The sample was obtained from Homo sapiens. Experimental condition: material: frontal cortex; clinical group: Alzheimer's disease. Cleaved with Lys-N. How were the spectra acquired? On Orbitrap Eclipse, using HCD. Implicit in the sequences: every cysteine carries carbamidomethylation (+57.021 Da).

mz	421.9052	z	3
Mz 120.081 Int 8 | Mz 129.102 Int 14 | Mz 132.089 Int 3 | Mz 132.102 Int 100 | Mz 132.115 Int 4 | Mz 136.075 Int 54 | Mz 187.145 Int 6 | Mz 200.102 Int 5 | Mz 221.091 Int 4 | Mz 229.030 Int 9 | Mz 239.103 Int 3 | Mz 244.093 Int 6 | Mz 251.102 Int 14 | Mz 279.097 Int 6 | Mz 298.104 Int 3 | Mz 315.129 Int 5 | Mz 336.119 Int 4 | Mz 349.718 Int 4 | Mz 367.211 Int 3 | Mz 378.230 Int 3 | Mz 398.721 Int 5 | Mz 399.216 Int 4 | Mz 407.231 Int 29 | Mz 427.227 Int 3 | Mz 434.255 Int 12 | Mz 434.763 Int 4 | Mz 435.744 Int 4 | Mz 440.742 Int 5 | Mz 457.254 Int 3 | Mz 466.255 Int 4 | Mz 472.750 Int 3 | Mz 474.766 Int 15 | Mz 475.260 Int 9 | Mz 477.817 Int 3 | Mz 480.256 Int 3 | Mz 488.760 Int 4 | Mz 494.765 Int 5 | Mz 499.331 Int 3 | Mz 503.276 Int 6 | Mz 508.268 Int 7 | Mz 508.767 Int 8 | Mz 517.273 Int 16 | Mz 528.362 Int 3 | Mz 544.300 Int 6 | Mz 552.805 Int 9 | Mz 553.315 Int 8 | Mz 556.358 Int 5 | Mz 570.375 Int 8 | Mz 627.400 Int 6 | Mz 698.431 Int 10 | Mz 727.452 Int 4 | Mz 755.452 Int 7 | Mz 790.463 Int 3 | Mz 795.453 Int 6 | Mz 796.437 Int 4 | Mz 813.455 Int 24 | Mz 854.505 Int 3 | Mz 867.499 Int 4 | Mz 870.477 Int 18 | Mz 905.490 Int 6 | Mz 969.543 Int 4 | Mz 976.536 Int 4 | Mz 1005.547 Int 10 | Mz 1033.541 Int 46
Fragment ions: y(1) = 132.102; imm(Y) = 136.075; AQ internal = 200.102; YG internal = 221.091; QD internal = 244.093; DY-CO internal = 251.102; DY internal = 279.097; AQD internal = 315.129; DYG internal = 336.119; b(6) 2+ = 349.718; b(7)-NH3 2+ = 398.721; b(7) 2+ = 407.231; b(8) 2+ = 488.760; b(4) = 499.331; b(9)-H2O 2+ = 508.268; b(9)-H2O 2+ iso1 = 508.767; b(9) 2+ = 517.273; b(5) = 570.375; b(6) = 698.431; b(7)-H2O = 795.453; b(7)-NH3 = 796.437; b(7) = 813.455; a(9) = 1005.547; b(9) = 1033.541
Best match: KRTIAQDYGVL (almost certain)
Mods: none
Formula: C56H94N16O17
Calculated monoisotopic mass: 1262.6983 Da
Share of listed intensity explained: 63%
Bond coverage: 7 of 10
From protein: Peroxiredoxin-1 (PRDX1, Q06830)
Location: 109-119
Measured neutral mass: 1262.694 Da
Residues the ladder does not order: K1-I4